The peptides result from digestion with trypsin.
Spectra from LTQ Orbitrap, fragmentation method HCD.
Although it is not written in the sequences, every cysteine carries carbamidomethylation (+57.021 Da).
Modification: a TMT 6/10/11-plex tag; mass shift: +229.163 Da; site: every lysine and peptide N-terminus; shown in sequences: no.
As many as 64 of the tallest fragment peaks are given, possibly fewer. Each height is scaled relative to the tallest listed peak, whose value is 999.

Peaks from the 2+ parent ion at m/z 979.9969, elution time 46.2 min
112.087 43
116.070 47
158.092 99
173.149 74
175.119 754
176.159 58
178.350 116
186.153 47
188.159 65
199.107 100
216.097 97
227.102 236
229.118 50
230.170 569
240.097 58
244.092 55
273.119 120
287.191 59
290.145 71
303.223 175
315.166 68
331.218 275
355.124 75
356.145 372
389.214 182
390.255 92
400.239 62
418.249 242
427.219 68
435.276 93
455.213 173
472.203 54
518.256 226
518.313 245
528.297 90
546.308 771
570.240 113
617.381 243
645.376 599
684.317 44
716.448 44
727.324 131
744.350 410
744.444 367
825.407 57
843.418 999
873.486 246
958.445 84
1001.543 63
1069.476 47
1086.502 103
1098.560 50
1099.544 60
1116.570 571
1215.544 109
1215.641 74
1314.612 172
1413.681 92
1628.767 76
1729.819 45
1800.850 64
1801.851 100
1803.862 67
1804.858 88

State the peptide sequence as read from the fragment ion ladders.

The precursor ion (m/z 979.9969, charge 2+) has a neutral mass of 1957.979 Da.

Reading from the C-terminal end, the y series starts at water plus a proton (19.018):
y1 175.119: +156.101 = R
y2 290.145: +115.026 = D
y3 389.214: +99.069 = V
y4 518.256: +129.042 = E
y6 744.350: +226.094 = possibly E + P
y7 843.418: +99.068 = V
y8 958.445: +115.027 = D
y9 1086.502: +128.057 = Q
y10 1215.544: +129.042 = E
y11 1314.612: +99.068 = V
y12 1413.681: +99.069 = V
y14 1628.767: +215.086 = possibly N + T, or Q + S
Whole peptide (MH+) minus the last y ion: 330.22 = T with the terminal +229.16

Reading from the N-terminal end, the b series starts at a proton (1.007):
b1 331.218: +330.211 = T with the terminal +229.16
b2 418.249: +87.031 = S
b3 546.308: +128.059 = Q
b4 645.376: +99.068 = V
b5 744.444: +99.068 = V
b6 873.486: +129.042 = E
b7 1001.543: +128.057 = Q
b8 1116.570: +115.027 = D
b9 1215.641: +99.071 = V

These steps get as far as TSQVVEQDV(226.094 Da)EVDR, leaving the gaps open.

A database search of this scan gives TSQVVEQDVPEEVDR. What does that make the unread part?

226.094: PE, 226.095 by calculation
Its calculated mass is 1957.980 Da, and the precursor gives 1957.979.

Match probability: 0.99
Assignments: y1 175.119 | y2 290.145 | y3 389.214 | y4 518.256 | y6 744.350 | y7 843.418 | y8 958.445 | y9 1086.502 | y10 1215.544 | y11 1314.612 | y12 1413.681 | y14 1628.767 | b1 331.218 | b2 418.249 | b3 546.308 | b4 645.376 | b5 744.444 | b6 873.486 | b7 1001.543 | b8 1116.570 | b9 1215.641 | y1-NH3 158.092 | y2-NH3 273.119 | y6-NH3 727.324 | y7-H2O 825.407 | y9-NH3 1069.476 | b2-H2O 400.239 | b3-H2O 528.297 | b8-H2O 1098.560 | b8-NH3 1099.544 | a1 303.223 | a2 390.255 | a3 518.313 | a4 617.381 | a5 716.448 | internal PE-CO 199.107 | internal SQ 216.097 | internal PE 227.102 | internal VE 229.118 | internal QD 244.092 | internal SQV 315.166 | internal PEE 356.145 | internal VPEE 455.213 | internal VEQD 472.203 | internal PEEVD 570.240 | immonium R-NH3 112.087 | cleaved tag 230.170